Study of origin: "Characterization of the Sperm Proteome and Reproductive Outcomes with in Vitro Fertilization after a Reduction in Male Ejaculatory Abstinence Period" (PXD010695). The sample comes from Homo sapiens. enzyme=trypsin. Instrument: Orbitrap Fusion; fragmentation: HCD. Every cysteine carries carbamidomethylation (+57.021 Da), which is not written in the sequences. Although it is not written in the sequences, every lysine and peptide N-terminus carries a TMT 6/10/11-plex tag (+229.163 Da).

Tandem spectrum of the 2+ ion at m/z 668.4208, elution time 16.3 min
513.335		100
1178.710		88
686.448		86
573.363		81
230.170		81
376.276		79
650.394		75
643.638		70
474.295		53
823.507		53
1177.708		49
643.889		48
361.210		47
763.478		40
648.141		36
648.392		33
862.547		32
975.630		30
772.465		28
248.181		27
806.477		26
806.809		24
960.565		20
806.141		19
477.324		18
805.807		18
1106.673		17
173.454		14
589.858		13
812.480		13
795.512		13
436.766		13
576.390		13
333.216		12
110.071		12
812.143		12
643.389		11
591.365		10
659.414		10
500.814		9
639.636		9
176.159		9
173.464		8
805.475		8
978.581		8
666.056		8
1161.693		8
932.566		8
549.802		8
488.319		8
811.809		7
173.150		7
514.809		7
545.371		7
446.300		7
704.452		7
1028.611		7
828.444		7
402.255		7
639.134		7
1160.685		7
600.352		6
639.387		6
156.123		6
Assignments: 376.28 = y1, 513.34 = y2, 650.39 = y3, 763.48 = y4, 862.55 = y5, 975.63 = y6, 488.32 = y6(2+), 361.21 = b1, 474.30 = b2, 573.36 = b3, 686.45 = b4, 823.51 = b5, 960.57 = b6, 333.22 = a1, 446.30 = a2, 545.37 = a3, 795.51 = a5, 932.57 = a6, 659.41 = p-H2O(2+), 110.07 = imm. H, 230.17 = tag ion
ID: MIVIHHK
How sure: 99%
Modified residues: only the fixed ones; Formula: C56[13C]8H108N14[15N]2O12S; Mass error: +0.6 ppm; Share of listed intensity explained: 53%; Backbone bonds with an ion: 6 of 6; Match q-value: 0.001; Taxon: Homo sapiens; Observed mass: 1334.827 Da